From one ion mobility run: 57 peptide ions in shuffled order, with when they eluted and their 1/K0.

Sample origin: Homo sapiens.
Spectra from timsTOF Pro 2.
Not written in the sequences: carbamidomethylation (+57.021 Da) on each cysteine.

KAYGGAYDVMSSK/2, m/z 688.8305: 38.5 min, 1/K0 0.995
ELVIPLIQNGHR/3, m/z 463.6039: 69.1 min, 1/K0 0.841
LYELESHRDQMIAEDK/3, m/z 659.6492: 47.8 min, 1/K0 0.933
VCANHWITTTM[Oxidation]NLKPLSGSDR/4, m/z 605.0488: 59.0 min, 1/K0 0.920
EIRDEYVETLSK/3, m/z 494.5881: 50.3 min, 1/K0 0.827
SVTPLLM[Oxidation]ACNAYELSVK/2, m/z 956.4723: 77.4 min, 1/K0 1.175
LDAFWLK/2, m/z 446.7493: 74.9 min, 1/K0 0.806
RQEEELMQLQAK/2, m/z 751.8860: 44.8 min, 1/K0 1.052
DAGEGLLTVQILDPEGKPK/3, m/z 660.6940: 80.8 min, 1/K0 0.972
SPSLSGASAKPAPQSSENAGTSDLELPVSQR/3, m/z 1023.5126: 60.0 min, 1/K0 1.085
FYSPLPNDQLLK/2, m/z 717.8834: 75.5 min, 1/K0 1.028
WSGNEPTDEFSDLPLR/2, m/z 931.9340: 77.8 min, 1/K0 1.128
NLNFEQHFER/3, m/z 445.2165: 50.1 min, 1/K0 0.814
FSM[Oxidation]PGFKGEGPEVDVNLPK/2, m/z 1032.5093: 66.3 min, 1/K0 1.192
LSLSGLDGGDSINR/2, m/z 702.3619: 63.3 min, 1/K0 1.029
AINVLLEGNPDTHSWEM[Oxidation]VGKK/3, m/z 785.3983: 64.9 min, 1/K0 1.026
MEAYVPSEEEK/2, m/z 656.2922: 43.2 min, 1/K0 0.977
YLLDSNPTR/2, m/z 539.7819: 48.0 min, 1/K0 0.893
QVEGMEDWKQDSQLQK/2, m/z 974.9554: 51.1 min, 1/K0 1.202
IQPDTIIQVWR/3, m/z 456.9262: 79.8 min, 1/K0 0.797
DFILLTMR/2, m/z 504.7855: 84.8 min, 1/K0 0.854
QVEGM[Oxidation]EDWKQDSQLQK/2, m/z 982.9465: 40.6 min, 1/K0 1.162
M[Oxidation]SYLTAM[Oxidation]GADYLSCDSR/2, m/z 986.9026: 62.2 min, 1/K0 1.174
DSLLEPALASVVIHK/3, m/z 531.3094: 83.4 min, 1/K0 0.869
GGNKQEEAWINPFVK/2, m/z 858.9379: 65.8 min, 1/K0 1.107
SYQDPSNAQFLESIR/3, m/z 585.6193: 69.1 min, 1/K0 0.867
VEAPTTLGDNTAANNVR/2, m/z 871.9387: 50.1 min, 1/K0 1.108
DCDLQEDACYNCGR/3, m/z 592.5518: 44.1 min, 1/K0 0.868
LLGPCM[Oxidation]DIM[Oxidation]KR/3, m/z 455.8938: 39.9 min, 1/K0 0.768
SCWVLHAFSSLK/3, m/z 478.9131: 73.8 min, 1/K0 0.837
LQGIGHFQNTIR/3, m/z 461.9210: 50.3 min, 1/K0 0.829
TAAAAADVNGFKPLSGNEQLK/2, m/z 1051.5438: 58.9 min, 1/K0 1.273
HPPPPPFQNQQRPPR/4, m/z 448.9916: 31.2 min, 1/K0 0.828
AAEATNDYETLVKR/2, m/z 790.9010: 45.8 min, 1/K0 1.091
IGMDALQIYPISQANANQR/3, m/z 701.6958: 81.8 min, 1/K0 0.965
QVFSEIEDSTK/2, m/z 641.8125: 54.3 min, 1/K0 1.012
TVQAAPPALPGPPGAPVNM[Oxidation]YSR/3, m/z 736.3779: 67.3 min, 1/K0 0.926
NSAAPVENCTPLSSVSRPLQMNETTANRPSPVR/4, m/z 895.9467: 63.1 min, 1/K0 1.094
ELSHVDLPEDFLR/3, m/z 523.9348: 75.6 min, 1/K0 0.820
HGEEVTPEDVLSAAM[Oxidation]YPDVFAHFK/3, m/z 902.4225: 90.0 min, 1/K0 1.107
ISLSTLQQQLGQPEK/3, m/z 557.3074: 71.8 min, 1/K0 0.838
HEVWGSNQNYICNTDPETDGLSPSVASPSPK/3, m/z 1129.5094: 68.4 min, 1/K0 1.112
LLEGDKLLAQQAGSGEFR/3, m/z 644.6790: 64.8 min, 1/K0 0.878
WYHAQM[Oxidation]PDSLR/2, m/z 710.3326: 41.2 min, 1/K0 1.016
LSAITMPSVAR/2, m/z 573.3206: 61.9 min, 1/K0 0.905
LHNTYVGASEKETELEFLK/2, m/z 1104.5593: 60.5 min, 1/K0 1.259
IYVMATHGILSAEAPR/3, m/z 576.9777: 64.1 min, 1/K0 0.917
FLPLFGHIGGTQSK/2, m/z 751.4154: 70.9 min, 1/K0 1.099
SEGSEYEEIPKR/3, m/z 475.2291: 34.7 min, 1/K0 0.819
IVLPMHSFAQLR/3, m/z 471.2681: 70.4 min, 1/K0 0.851
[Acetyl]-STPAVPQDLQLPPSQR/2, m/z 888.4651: 75.1 min, 1/K0 1.135
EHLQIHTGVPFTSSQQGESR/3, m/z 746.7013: 51.8 min, 1/K0 0.934
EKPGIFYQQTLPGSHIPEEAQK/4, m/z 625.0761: 59.7 min, 1/K0 0.968
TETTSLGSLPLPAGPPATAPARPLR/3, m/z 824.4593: 74.9 min, 1/K0 0.975
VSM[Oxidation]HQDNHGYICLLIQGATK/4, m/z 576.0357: 65.5 min, 1/K0 0.866
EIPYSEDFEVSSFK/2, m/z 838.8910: 77.0 min, 1/K0 1.087
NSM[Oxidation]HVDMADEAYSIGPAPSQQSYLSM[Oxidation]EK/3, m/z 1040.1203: 65.4 min, 1/K0 1.058